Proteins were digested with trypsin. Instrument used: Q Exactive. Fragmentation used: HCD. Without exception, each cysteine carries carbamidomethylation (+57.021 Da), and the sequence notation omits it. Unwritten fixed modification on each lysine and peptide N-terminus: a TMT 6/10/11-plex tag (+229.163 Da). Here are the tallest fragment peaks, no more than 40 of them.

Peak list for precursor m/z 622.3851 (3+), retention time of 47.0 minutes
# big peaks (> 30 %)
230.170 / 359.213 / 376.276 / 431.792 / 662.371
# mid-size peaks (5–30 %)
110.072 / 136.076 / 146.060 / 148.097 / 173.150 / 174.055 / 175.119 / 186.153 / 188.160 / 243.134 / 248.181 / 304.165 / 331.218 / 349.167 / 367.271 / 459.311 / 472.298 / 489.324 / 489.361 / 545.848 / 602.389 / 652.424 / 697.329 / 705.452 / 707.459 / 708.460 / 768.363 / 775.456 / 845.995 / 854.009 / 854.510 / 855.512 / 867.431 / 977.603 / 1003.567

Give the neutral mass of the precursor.
1864.133 Da, obtained as 3 × (m/z − 1.00728).

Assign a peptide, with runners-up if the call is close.
ELW(+3.99)IIDEKK
Certainty: good
Alternatives: none found

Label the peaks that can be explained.
230.170 intact tag | 304.165 internal LW(+3.99) | 331.218 a1 | 359.213 b1 | 367.271 y2 2+ | 376.276 y1 | 431.792 y3 2+ | 472.298 b2 | 545.848 y5 2+ | 602.389 y6 2+ | 662.371 b3 | 775.456 b4 | 977.603 y4 | 1003.567 b6

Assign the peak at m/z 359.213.
The peak at m/z 359.213 is assigned to b1, which represents the first residue (E), charge 1+.

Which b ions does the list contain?
b1, b2, b3, b4 and b6.

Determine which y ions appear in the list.
y1, y2, y3, y4, y5 and y6.

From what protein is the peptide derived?
Electron transfer flavoprotein-ubiquinone oxidoreductase, mitochondrial (Etfdh, Q921G7), residues 276 to 284.